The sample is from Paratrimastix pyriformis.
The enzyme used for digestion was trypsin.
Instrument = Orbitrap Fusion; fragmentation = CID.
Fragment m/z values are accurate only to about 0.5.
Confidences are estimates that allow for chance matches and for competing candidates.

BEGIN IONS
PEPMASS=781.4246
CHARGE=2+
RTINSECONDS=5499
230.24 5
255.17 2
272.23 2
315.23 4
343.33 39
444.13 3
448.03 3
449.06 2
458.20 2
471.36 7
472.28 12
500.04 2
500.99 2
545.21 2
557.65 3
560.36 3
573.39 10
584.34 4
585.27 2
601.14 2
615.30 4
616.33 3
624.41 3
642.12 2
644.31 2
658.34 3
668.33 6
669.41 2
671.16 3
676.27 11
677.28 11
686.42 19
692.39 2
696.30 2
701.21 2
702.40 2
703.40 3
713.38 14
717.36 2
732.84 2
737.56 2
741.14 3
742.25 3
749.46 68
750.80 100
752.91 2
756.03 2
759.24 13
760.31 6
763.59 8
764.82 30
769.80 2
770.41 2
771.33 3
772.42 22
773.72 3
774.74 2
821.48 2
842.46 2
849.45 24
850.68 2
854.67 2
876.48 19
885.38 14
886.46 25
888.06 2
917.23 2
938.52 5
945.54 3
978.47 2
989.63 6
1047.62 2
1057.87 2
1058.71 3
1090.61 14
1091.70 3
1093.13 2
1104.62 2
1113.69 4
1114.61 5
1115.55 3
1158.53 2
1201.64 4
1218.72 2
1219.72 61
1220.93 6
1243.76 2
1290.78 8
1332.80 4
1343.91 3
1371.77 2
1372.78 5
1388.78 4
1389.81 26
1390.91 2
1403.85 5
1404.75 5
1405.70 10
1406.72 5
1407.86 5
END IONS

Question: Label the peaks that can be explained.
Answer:
y2: 272.23
y7: 713.38
y8: 876.48
y9: 989.63
y10: 1090.61
b2: 472.28
b3: 573.39
b4: 686.42
b5: 849.45
b7: 1047.62
b8: 1104.62
b10: 1290.78
y7-17: 696.30
a1: 315.23
a5: 821.48
b1 or y3: 343.33
y11 or b9: 1219.72
prec-18^2: 772.42
y10 M+1: 1091.70

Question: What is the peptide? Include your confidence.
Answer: (+229.16)-IETIYPTGDAPR [99%]